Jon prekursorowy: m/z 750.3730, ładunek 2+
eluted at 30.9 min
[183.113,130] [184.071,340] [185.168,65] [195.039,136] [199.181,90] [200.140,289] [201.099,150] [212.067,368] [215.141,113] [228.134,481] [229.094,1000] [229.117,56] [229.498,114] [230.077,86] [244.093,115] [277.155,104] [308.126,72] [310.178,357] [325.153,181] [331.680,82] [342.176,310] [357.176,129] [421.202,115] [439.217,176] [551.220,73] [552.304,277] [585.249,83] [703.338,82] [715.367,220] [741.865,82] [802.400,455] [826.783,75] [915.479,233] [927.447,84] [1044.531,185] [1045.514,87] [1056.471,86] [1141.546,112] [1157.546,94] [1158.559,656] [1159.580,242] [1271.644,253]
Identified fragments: 310.178 (y2), 439.217 (y3), 552.304 (y4), 715.367 (y5), 802.400 (y6), 915.479 (y7), 1044.531 (y8), 1158.559 (y9), 1271.644 (y10), 229.094 (b2), 342.176 (b3), 421.202 (y3-H2O), 1141.546 (y9-NH3), 212.067 (b2-NH3), 325.153 (b3-NH3), 201.099 (a2), 741.865 (precursor-NH3^2), 200.140 (internal NL-CO), 228.134 (internal NL), 244.093 (internal NE), 277.155 (internal YL), 357.176 (internal LNE)
Possible identities:
* NNLNELSYLEYK [99%]
Modified residues: none
Precursor mass error: +0.7 ppm
Explained intensity: 74%
Bond coverage: 9 of 11
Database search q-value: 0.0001

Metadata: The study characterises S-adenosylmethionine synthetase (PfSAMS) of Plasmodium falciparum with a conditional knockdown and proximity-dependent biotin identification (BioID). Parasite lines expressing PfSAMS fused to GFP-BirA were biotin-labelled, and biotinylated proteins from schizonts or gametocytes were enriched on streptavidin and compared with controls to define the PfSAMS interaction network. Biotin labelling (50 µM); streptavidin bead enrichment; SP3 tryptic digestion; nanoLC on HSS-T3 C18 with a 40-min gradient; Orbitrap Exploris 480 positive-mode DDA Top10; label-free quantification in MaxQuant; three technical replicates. Recorded for this sample: organism: Plasmodium falciparum; strain: NF54; extract: streptavidin pull-down of biotinylated proteins; method: nanoLC-MS/MS Orbitrap Exploris 480 DDA positive mode. The peptides come from proteins digested with trypsin. Ion dissociation was performed by HCD.